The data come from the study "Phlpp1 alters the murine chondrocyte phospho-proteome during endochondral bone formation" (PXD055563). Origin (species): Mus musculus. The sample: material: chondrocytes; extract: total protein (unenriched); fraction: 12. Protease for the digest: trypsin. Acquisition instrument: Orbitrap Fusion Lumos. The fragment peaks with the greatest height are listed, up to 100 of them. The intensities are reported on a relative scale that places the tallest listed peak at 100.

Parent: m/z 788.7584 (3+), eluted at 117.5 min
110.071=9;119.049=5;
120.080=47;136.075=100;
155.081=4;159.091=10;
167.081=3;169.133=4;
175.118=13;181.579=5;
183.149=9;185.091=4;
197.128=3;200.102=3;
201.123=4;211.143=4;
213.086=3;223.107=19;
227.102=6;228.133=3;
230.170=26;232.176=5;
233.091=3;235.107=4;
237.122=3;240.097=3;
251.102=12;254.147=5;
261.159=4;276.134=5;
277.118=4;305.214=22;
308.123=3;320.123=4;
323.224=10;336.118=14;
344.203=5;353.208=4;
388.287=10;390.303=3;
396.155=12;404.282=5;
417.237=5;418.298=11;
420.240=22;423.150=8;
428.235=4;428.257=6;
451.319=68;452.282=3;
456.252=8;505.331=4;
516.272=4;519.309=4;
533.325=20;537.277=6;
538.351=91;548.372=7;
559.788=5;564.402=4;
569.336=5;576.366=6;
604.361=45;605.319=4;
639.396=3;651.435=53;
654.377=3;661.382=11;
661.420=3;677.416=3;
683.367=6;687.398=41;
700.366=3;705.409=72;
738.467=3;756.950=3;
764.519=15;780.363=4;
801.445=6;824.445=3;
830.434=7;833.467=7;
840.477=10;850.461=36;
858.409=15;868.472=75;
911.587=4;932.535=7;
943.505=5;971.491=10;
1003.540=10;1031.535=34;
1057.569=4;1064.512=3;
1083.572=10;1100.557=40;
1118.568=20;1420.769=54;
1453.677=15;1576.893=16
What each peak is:
451.319	y1 +K[TMTpro]
538.351	y2 +S
651.435	y3 +L
764.519	y4 +L
911.587	y5 +F
830.434	y11^2+
420.240	b1 +[TMTpro]-D
533.325	b2 +L
604.361	b3 +A
705.409	b4 +T
868.472	b5 +Y
1031.535	b6 +Y
1118.568	b7 +S
1453.677	b10 +YGD
687.398	b4-H2O
850.461	b5-H2O
1100.557	b7-H2O
505.331	a2
576.366	a3
677.416	a4
840.477	a5
1003.540	a6
201.123	int LS
223.107	int YS-CO
233.091	int YS-H2O
251.102	int YS
261.159	int FL
308.123	int SYG
320.123	int GDF
336.118	int YGD
423.150	int SYGD
120.080	immonium F
136.075	immonium Y
305.214	intact tag
Matches: {"[TMTpro]-DLATYYSYGDFLLSK[TMTpro]": "almost certain"}
PTMs: a TMTpro tag on the N-terminus and a TMTpro tag on K15
Explained intensity: 67%
Backbone bonds with an ion: 12 of 14
Protein match: 28S rRNA (cytosine-C(5))-methyltransferase (Nop2, Q922K7)
Measured neutral mass: 2363.253 Da